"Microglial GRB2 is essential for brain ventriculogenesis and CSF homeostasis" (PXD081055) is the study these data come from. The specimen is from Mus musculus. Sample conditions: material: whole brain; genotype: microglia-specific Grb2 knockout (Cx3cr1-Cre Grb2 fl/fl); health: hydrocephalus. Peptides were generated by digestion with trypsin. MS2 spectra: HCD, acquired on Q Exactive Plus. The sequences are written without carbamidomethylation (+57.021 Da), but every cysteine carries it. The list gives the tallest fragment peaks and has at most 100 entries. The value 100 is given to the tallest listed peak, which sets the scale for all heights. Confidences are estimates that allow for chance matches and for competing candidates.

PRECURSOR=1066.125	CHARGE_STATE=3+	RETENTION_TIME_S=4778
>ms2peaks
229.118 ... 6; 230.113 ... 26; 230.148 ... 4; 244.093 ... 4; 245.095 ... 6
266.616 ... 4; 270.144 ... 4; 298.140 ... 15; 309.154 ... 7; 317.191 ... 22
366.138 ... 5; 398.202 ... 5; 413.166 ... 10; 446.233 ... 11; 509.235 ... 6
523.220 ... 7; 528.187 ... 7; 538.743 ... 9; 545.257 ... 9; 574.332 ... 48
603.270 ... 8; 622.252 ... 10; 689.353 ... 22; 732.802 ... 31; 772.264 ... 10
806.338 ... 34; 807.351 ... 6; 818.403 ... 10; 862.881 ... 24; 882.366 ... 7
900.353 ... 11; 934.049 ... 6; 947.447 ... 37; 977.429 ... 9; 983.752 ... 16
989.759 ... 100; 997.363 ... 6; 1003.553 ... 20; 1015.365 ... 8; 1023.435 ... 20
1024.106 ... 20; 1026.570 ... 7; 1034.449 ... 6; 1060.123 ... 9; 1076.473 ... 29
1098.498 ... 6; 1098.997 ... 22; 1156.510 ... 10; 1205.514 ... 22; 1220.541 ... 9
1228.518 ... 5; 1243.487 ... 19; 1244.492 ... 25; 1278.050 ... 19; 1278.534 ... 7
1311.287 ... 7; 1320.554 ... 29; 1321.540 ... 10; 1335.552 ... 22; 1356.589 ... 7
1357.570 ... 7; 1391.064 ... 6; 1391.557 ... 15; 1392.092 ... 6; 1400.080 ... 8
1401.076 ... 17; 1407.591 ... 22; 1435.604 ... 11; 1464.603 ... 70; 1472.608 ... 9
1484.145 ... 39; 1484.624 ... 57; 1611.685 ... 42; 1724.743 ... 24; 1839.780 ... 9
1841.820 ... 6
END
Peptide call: GATPAEDDEDKDIDLFGSDEEEEDKEAAR
Confidence in the match: almost certain, 99%
PTMs: none | Formula: C130H198N34O60 | Monoisotopic mass: 3195.3487 Da | Backbone bonds with an ion: 24 of 28 | Protein: Elongation factor 1-delta (Eef1d, P57776) | Taxon: Mus musculus | Observed mass: 3195.353 Da
Ions assigned: 317.191 is y3 | 446.233 is y4 | 574.332 is y5 | 689.353 is y6 | 818.403 is y7 | 947.447 is y8 | 1076.473 is y9 | 538.743 is y9(2+) | 1205.514 is y10 | 603.270 is y10(2+) | 1320.554 is y11 | 1407.591 is y12 | 1464.603 is y13 | 732.802 is y13(2+) | 1611.685 is y14 | 806.338 is y14(2+) | 1724.743 is y15 | 862.881 is y15(2+) | 1839.780 is y16 | 1034.449 is y18(2+) | 1098.498 is y19(2+) | 1220.541 is y21(2+) | 1278.050 is y22(2+) | 1335.552 is y23(2+) | 1400.080 is y24(2+) | 1435.604 is y25(2+) | 1484.145 is y26(2+) | 989.759 is y26(3+) | 1023.435 is y27(3+) | 230.113 is b3 | 398.202 is b5 | 1244.492 is b12 | 1357.570 is b13 | 1472.608 is b14 | 1391.064 is y24-18(2+) | 1391.557 is y24-17(2+) | 309.154 is b4-18 | 509.235 is b6-18 | 1060.123 is parent-18(3+) | 229.118 is int(DI) | 270.144 is int(ATP) | 298.140 is int(PAE) | 413.166 is int(PAED)